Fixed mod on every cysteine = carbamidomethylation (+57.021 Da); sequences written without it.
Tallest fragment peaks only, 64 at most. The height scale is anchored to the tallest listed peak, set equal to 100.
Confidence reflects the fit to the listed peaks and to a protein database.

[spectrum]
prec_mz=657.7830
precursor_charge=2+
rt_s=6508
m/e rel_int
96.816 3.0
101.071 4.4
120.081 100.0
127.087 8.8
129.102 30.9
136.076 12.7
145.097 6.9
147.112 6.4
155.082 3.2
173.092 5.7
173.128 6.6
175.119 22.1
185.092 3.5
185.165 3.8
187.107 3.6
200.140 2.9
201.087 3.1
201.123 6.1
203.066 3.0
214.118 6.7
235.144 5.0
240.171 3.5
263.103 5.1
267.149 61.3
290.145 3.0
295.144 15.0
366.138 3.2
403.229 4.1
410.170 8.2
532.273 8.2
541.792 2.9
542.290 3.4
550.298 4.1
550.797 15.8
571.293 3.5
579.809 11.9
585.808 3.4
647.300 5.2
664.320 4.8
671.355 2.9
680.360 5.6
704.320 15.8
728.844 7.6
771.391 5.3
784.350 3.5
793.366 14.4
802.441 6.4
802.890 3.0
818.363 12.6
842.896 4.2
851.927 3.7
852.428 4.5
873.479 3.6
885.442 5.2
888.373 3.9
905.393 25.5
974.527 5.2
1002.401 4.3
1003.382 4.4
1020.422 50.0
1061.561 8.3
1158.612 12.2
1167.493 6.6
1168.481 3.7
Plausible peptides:
- FFDSNGDELDR (0.99)
Modifications: none
Formula: C56H79N15O22
Monoisotopic mass: 1313.5524 Da
Precursor error: -0.7 ppm
Share of listed intensity explained: 55%
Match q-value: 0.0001
Measured neutral mass: 1313.551 Da
Order not fixed by the main ion series: none
Fragment matches: 175.119 is y1, 290.145 is y2, 403.229 is y3, 532.273 is y4, 647.300 is y5, 704.320 is y6, 818.363 is y7, 905.393 is y8, 1020.422 is y9, 1167.493 is y10, 295.144 is b2, 410.170 is b3, 888.373 is y8-NH3, 267.149 is a2, 203.066 is int. DS, 263.103 is int. FD, 120.081 is imm. F

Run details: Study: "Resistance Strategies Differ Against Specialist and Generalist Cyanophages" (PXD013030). Recorded for this sample: organism: Synechococcus; treatment: uninfected. Digestion enzyme: trypsin. Spectra from Q Exactive, fragmentation method HCD.